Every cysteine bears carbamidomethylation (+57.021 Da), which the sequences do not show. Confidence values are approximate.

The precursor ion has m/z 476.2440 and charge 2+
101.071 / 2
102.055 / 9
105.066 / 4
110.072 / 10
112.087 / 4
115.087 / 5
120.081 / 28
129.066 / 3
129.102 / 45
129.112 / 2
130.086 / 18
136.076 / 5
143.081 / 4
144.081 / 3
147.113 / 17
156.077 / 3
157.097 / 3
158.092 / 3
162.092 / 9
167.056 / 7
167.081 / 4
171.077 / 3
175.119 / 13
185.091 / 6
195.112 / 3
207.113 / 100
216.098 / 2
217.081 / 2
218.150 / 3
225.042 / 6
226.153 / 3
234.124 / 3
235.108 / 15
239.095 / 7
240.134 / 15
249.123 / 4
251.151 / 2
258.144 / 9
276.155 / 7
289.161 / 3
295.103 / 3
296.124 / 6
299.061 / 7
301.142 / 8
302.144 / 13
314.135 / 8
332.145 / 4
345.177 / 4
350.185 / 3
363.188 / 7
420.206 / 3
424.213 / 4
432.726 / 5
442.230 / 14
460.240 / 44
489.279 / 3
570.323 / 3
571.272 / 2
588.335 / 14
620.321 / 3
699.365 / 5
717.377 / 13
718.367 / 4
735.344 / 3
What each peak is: imm E = 102.055, imm F = 120.081, y1-18 = 129.102, y1-17 = 130.086, y1 = 147.113, internal PS-28 = 157.097, internal PS-18 = 167.081, internal PS = 185.091, a2 = 207.113, internal SE = 217.081, internal KP = 226.153, b2 = 235.108, y2-18 = 258.144, y2 = 276.155, internal PSE-18 = 296.124, internal PSE = 314.135, y3-18 = 345.177, y6-18^2 = 350.185, y3 = 363.188, y7-17^2 = 424.213, y7^2 = 432.726, y4-18 = 442.230, y4 = 460.240, y5-18 = 570.323, y5 = 588.335, y6-18 = 699.365, y6 = 717.377
First choice: SFEKPSEK
Match probability: 99%
Molecular formula: C42H66N10O15; Theoretical neutral mass: 950.4709 Da; Mass error: +2.7 ppm; Measured neutral mass: 950.473 Da; Cleavage: one end was not made by the enzyme; Stretches of unproven order: none

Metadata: The analysed material came from Arabidopsis thaliana. Protein cleavage by trypsin. Spectra from Q Exactive Plus, fragmentation method HCD.